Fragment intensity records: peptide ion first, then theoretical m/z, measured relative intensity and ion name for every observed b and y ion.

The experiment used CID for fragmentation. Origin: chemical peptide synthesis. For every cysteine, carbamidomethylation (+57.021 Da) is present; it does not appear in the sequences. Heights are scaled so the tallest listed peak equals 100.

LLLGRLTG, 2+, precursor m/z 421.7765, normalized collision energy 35
227.175 : 43 "b(2)"
308.692 : 12 "y(6)(2+)"
340.259 : 7 "b(3)"
365.235 : 3 "y(7)(2+)"
384.261 : 19 "b(7)(2+)"
503.294 : 22 "y(5)"
553.382 : 1 "b(5)"
616.378 : 100 "y(6)"
666.466 : 2 "b(6)"
729.462 : 3 "y(7)"

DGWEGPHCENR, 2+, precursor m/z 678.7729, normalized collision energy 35
289.162 : 9 "y(2)"
358.151 : 8 "y(5)(2+)"
359.135 : 13 "b(3)"
406.677 : 4 "y(6)(2+)"
418.204 : 10 "y(3)"
435.188 : 24 "y(7)(2+)"
470.174 : 2 "b(8)(2+)"
488.178 : 8 "b(4)"
499.709 : 17 "y(8)(2+)"
545.199 : 4 "b(5)"
578.235 : 27 "y(4)"
591.717 : 2 "b(10)(2+)"
592.749 : 14 "y(9)(2+)"
621.259 : 100 "y(10)(2+)"
642.252 : 2 "b(6)"
715.294 : 6 "y(5)"
779.311 : 13 "b(7)"
812.347 : 38 "y(6)"
869.368 : 79 "y(7)"
939.341 : 5 "b(8)"
998.411 : 19 "y(8)"
1068.384 : 12 "b(9)"
1182.427 : 4 "b(10)"

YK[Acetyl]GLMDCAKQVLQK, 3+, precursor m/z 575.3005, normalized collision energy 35
334.176 : 14 "b(2)"
388.255 : 1 "y(3)"
391.198 : 2 "b(3)"
487.776 : 8 "y(8)(2+)"
504.282 : 2 "b(4)"
545.290 : 3 "y(9)(2+)"
610.810 : 6 "y(10)(2+)"
615.382 : 2 "y(5)"
619.289 : 1 "b(10)(2+)"
667.352 : 2 "y(11)(2+)"
668.823 : 2 "b(11)(2+)"
695.863 : 100 "y(12)(2+)"
725.365 : 1 "b(12)(2+)"
750.349 : 2 "b(6)"
780.915 : 12 "y(13)(2+)"
789.394 : 1 "b(13)(2+)"

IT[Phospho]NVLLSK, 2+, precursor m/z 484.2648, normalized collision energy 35
147.113 : 7 "y(1)"
234.145 : 75 "y(2)"
295.105 : 25 "b(2)"
347.229 : 93 "y(3)"
409.148 : 8 "b(3)"
427.723 : 10 "y(7)(2+)"
460.313 : 82 "y(4)"
508.217 : 33 "b(4)"
559.381 : 30 "y(5)"
621.301 : 21 "b(5)"
673.424 : 100 "y(6)"
734.385 : 27 "b(6)"
821.417 : 9 "b(7)"
854.438 : 45 "y(7)"

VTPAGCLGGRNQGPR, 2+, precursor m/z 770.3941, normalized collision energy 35
272.172 : 2 "y(2)"
329.193 : 8 "y(3)"
369.213 : 2 "b(4)"
392.712 : 1 "y(7)(2+)"
421.223 : 2 "y(8)(2+)"
457.252 : 7 "y(4)"
477.765 : 4 "y(9)(2+)"
485.250 : 1 "b(10)(2+)"
542.272 : 2 "b(11)(2+)"
557.780 : 9 "y(10)(2+)"
571.295 : 18 "y(5)"
586.265 : 8 "b(6)"
606.301 : 2 "b(12)(2+)"
621.810 : 1 "y(12)(2+)"
670.336 : 100 "y(13)(2+)"
683.338 : 6 "b(14)(2+)"
699.349 : 12 "b(7)"
720.860 : 12 "y(14)(2+)"
727.396 : 5 "y(6)"
756.371 : 2 "b(8)"
784.417 : 4 "y(7)"
841.439 : 5 "y(8)"
954.523 : 5 "y(9)"
969.493 : 16 "b(10)"
1083.536 : 6 "b(11)"
1171.575 : 2 "y(11)"
1211.595 : 6 "b(12)"
1268.616 : 8 "b(13)"
1339.665 : 4 "y(13)"
1365.669 : 7 "b(14)"

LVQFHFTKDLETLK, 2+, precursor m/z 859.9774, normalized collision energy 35
260.197 : 5 "y(2)"
341.218 : 20 "b(3)"
361.245 : 29 "y(3)"
423.750 : 18 "y(7)(2+)"
474.274 : 17 "y(8)(2+)"
488.287 : 10 "b(4)"
490.287 : 9 "y(4)"
501.282 : 3 "b(8)(2+)"
558.795 : 4 "b(9)(2+)"
603.371 : 64 "y(5)"
615.338 : 11 "b(10)(2+)"
616.338 : 28 "y(10)(2+)"
625.346 : 35 "b(5)"
679.859 : 18 "b(11)(2+)"
689.872 : 47 "y(11)(2+)"
718.398 : 37 "y(6)"
730.383 : 31 "b(12)(2+)"
753.901 : 58 "y(12)(2+)"
772.414 : 61 "b(6)"
786.925 : 50 "b(13)(2+)"
803.435 : 33 "y(13)(2+)"
846.493 : 25 "y(7)"
873.462 : 18 "b(7)"
947.541 : 59 "y(8)"
1001.557 : 23 "b(8)"
1094.609 : 100 "y(9)"
1116.584 : 55 "b(9)"
1229.668 : 23 "b(10)"
1231.668 : 92 "y(10)"
1358.710 : 42 "b(11)"
1378.737 : 30 "y(11)"
1459.758 : 15 "b(12)"
1506.795 : 5 "y(12)"
1572.842 : 11 "b(13)"

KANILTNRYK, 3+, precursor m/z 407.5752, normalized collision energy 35
147.113 : 5 "y(1)"
310.176 : 2 "y(2)"
341.188 : 7 "y(5)(2+)"
397.730 : 20 "y(6)(2+)"
427.266 : 11 "b(4)"
454.272 : 2 "y(7)(2+)"
466.277 : 2 "y(3)"
511.293 : 16 "y(8)(2+)"
537.806 : 9 "b(9)(2+)"
540.350 : 5 "b(5)"
546.812 : 100 "y(9)(2+)"
580.320 : 9 "y(4)"
681.368 : 18 "y(5)"

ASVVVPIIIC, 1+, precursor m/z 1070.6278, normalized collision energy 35
456.282 : 14 "b(5)"
615.353 : 100 "y(5)"
666.419 : 13 "b(7)"
714.422 : 21 "y(6)"
779.503 : 66 "b(8)"
813.490 : 5 "y(7)"
892.587 : 78 "b(9)"
999.591 : 20 "y(9)"

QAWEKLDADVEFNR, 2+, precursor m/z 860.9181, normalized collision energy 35
436.230 : 31 "y(3)"
515.225 : 8 "b(4)"
565.273 : 31 "y(4)"
603.809 : 23 "y(10)(2+)"
664.341 : 100 "y(5)"
756.404 : 15 "b(6)"
761.370 : 46 "y(12)(2+)"
779.368 : 31 "y(6)"
796.889 : 8 "y(13)(2+)"
850.405 : 69 "y(7)"
871.431 : 8 "b(7)"
965.432 : 100 "y(8)"
1057.495 : 23 "b(9)"
1078.516 : 77 "y(9)"
1156.563 : 8 "b(10)"
1206.611 : 31 "y(10)"
1335.654 : 15 "y(11)"

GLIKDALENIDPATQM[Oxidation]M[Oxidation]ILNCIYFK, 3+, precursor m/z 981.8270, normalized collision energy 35
284.197 : 1 "b(3)"
294.181 : 4 "y(2)"
457.245 : 20 "y(3)"
527.319 : 2 "b(5)"
534.308 : 1 "b(10)(2+)"
570.329 : 5 "y(4)"
591.822 : 2 "b(11)(2+)"
598.356 : 4 "b(6)"
609.307 : 2 "y(9)(2+)"
640.348 : 3 "b(12)(2+)"
675.867 : 2 "b(13)(2+)"
682.824 : 3 "y(10)(2+)"
711.440 : 10 "b(7)"
726.391 : 4 "b(14)(2+)"
730.359 : 17 "y(5)"
746.853 : 6 "y(11)(2+)"
790.420 : 4 "b(15)(2+)"
797.377 : 12 "y(12)(2+)"
832.896 : 2 "y(13)(2+)"
840.483 : 15 "b(8)"
844.402 : 35 "y(6)"
863.938 : 6 "b(16)(2+)"
881.422 : 100 "y(14)(2+)"
937.455 : 14 "b(17)(2+)"
938.936 : 34 "y(15)(2+)"
954.525 : 20 "b(9)"
957.486 : 26 "y(7)"
993.997 : 1 "b(18)(2+)"
995.478 : 1 "y(16)(2+)"
1050.539 : 21 "b(19)(2+)"
1052.499 : 13 "y(17)(2+)"
1067.609 : 24 "b(10)"
1070.570 : 10 "y(8)"
1107.561 : 12 "b(20)(2+)"
1117.021 : 6 "y(18)(2+)"
1173.562 : 4 "y(19)(2+)"
1182.636 : 65 "b(11)"
1187.576 : 7 "b(21)(2+)"
1209.081 : 2 "y(20)(2+)"
1217.606 : 13 "y(9)"
1244.118 : 33 "b(22)(2+)"
1266.595 : 2 "y(21)(2+)"
1279.689 : 5 "b(12)"
1325.650 : 25 "b(23)(2+)"
1330.642 : 4 "y(22)(2+)"
1350.726 : 13 "b(13)"
1364.641 : 12 "y(10)"
1399.184 : 19 "b(24)(2+)"
1443.726 : 1 "y(24)(2+)"
1451.774 : 6 "b(14)"
1492.700 : 9 "y(11)"
1579.833 : 2 "b(15)"
1593.747 : 6 "y(12)"
1726.868 : 1 "b(16)"
1761.837 : 2 "y(14)"